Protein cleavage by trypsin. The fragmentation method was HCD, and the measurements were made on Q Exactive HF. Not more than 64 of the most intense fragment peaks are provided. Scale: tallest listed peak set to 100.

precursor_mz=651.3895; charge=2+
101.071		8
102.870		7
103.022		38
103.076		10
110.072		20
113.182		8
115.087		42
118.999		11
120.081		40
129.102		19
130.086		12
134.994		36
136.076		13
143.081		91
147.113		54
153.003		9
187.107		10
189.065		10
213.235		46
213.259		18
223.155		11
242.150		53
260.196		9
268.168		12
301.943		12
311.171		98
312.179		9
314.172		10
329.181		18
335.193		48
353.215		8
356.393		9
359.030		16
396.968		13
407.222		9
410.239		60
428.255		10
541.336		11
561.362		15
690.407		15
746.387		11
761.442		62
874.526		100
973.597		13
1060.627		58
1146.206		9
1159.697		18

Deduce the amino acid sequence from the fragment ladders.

The 2+ precursor at m/z 651.3895 corresponds to a neutral mass of 1300.764 Da.

y series, C-terminal end first, starting from the mass of water plus a proton (19.018):
y1 147.113: +128.095 = K
y3 335.193: +188.080 = maybe G + M, or S + T; order not shown
y5 561.362: +226.169 = possibly L/I + L/I
y6 690.407: +129.045 = E
y7 761.442: +71.035 = A
y8 874.526: +113.084 = L/I
y9 973.597: +99.071 = V
y10 1060.627: +87.030 = S
y11 1159.697: +99.070 = V
MH+ exceeds the last y ion by 142.07, corresponding to possibly A + A

Starting from a proton (1.007), the b series reads from the N-terminus:
b? 143.081: +142.074 = possibly A + A
b? 242.150: +99.069 = V
b? 329.181: +87.031 = S
b? 428.255: +99.074 = V
b? 541.336: +113.081 = L/I

The steps fix [142.074 Da]VSVLAE[226.169 Da][188.080 Da]K, where a mass stands for residues that they leave open. I and L are not distinguished.

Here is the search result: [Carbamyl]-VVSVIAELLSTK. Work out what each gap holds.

The gap of 142.074 is [Carbamyl]-V, calculated 142.074.
The gap of 226.169 is LL, calculated 226.168.
The gap of 188.080 is ST, calculated 188.080.
Total: 1300.760 Da calculated, 1300.764 Da from the precursor.

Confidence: fairly confident
Fragment ions:
874.526	y(8)
311.171	b(3)-H2O
143.081	b(1)
761.442	y(7)
410.239	b(4)-H2O
1060.627	y(10)
147.113	y(1)
242.150	b(2)
335.193	y(3)
115.087	a(1)
129.102	y(1)-H2O
329.181	b(3)
1159.697	y(11)
561.362	y(5)
690.407	y(6)
973.597	y(9)
130.086	y(1)-NH3
541.336	b(5)
314.172	IAE internal
428.255	b(4)
187.107	VS internal